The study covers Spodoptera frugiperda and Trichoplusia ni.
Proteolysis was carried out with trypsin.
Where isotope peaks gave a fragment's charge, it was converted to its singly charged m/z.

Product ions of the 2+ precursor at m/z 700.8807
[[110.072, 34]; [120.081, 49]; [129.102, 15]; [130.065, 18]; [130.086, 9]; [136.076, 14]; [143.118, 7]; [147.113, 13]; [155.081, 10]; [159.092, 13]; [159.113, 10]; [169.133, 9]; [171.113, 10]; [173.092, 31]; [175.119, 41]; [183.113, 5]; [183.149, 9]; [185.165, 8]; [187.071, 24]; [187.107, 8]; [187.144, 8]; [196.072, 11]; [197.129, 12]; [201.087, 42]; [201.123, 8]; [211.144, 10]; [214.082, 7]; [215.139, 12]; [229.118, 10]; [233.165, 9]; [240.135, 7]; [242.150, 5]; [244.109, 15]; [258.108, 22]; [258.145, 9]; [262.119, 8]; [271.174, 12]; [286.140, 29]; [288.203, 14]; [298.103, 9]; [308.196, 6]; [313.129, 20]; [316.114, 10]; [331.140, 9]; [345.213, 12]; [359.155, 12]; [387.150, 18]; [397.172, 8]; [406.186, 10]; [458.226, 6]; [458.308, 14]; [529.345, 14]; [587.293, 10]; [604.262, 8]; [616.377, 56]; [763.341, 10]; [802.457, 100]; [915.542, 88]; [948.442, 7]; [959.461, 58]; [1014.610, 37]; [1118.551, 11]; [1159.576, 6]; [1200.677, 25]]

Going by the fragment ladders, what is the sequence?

Precursor at m/z 700.8807 and 2+, hence neutral mass 1399.747 Da.

The y series is read from the C-terminus and starts from water plus a proton (19.018):
y1 175.119: +156.101 = R
y2 288.203: +113.084 = L/I
y4 458.308: +170.105 = a gap consistent with A + V, or G + L/I
y5 529.345: +71.037 = A
y6 616.377: +87.032 = S
y7 802.457: +186.080 = W
y8 915.542: +113.085 = L/I
y9 1014.610: +99.068 = V
y(n) 1200.677: +186.067 = a gap consistent with W, or A + D, or E + G
Subtracting the last y ion from MH+: 200.08 = a gap consistent with A + E

The b ions, taken from the N-terminus, build up from a proton (1.007):
b2 201.087: +200.080 = a gap consistent with A + E
b3 258.108: +57.021 = G
b4 387.150: +129.042 = E

Putting the steps together: (200.080 Da)GEVLWSA(170.105 Da)LR. This is not a full sequence. Mass does not tell L from I, so L stands for either.

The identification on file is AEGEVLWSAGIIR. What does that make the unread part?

The gap of 200.080 is AE, calculated 200.080.
The gap of 170.105 is GI, calculated 170.106.
Its calculated mass is 1399.746 Da, and the precursor gives 1399.747.

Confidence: 0.99
Marked peaks: [(143.118, "internal GI-CO"), (159.092, "imm(W)"), (171.113, "internal GI"), (173.092, "a2"), (175.119, "y1"), (187.071, "internal EG"), (201.087, "b2"), (201.123, "internal EV-CO"), (229.118, "internal EV"), (242.150, "internal AGI"), (258.108, "b3"), (271.174, "y2-NH3"), (286.140, "internal GEV"), (288.203, "y2"), (298.103, "internal EGE-H2O"), (316.114, "internal EGE"), (359.155, "a4"), (387.150, "b4"), (458.308, "y4"), (529.345, "y5"), (616.377, "y6"), (802.457, "y7"), (915.542, "y8"), (1014.610, "y9"), (1200.677, "y11")]